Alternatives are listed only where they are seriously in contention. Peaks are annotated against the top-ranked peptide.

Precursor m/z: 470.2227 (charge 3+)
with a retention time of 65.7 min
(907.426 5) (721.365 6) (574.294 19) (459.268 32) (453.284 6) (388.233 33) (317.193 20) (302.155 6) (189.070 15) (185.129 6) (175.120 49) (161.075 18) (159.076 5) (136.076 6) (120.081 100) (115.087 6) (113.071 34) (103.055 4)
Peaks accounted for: imm F at 120.081 | y1+ at 175.120 | y4+ at 388.233 | y5+ at 459.268 | y3+ at 317.193 | y6+ at 574.294 | a2+ at 161.075 | b2+ at 189.070 | y7+ at 721.365 | b3+ at 302.155 | internal-LA at 185.129 | y9+ at 907.426
Proposed peptide: GMLAEDAFDAAAAR, 0.99
PTMs: none | Chemical formula: C59H93N17O21S | Calculated mass: 1407.6453 Da | Error: +0.7 ppm | Measured neutral mass: 1407.646 Da | Order not fixed by the main ion series: G1-M2, A4-E5, D6-A7

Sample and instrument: The sample is from Microbacterium sp. Protein digestion was performed with trypsin. MS instrument: Q Exactive HF.